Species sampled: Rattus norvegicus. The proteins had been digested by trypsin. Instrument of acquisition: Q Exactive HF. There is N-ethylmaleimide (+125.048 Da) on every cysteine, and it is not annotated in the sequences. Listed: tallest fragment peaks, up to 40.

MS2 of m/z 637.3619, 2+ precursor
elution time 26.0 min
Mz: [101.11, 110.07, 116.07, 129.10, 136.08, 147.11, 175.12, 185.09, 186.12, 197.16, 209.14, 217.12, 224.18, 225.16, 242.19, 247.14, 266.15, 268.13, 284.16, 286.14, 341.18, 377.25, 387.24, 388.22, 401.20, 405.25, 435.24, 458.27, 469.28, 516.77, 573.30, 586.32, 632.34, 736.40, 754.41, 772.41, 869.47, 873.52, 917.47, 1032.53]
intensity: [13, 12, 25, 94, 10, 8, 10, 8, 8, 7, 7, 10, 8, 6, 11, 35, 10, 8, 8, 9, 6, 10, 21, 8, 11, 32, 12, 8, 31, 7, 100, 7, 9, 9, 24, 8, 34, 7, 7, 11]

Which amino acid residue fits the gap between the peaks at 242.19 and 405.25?
gap=163.06; residue=tyrosine (Y); residue mass=163.06

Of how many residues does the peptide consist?
12 residues in total.

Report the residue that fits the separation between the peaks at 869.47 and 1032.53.
Gap 163.06: tyrosine (Y), residue mass 163.06.

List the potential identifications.
KLYPSVGKPSTP
Confidence: very strong, 99%

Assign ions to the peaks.
101.11  a(1)
116.07  y(1)
136.08  immonium Y
185.09  int. PS
186.12  int. GK
217.12  y(2)
224.18  b(2)-H2O
225.16  b(2)-NH3
242.19  b(2)
266.15  int. PSV-H2O
284.16  int. PSV
286.14  y(3)-H2O
341.18  int. PSVG
377.25  a(3)
387.24  b(3)-H2O
388.22  b(3)-NH3
401.20  y(4)
405.25  b(3)
435.24  y(9)^2+
469.28  int. PSVGK
516.77  y(10)^2+
586.32  y(6)
754.41  y(8)-H2O
772.41  y(8)
869.47  y(9)
873.52  b(8)
1032.53  y(10)

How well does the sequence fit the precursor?
By calculation the m/z is 637.3612, which means an error of +1.1 ppm.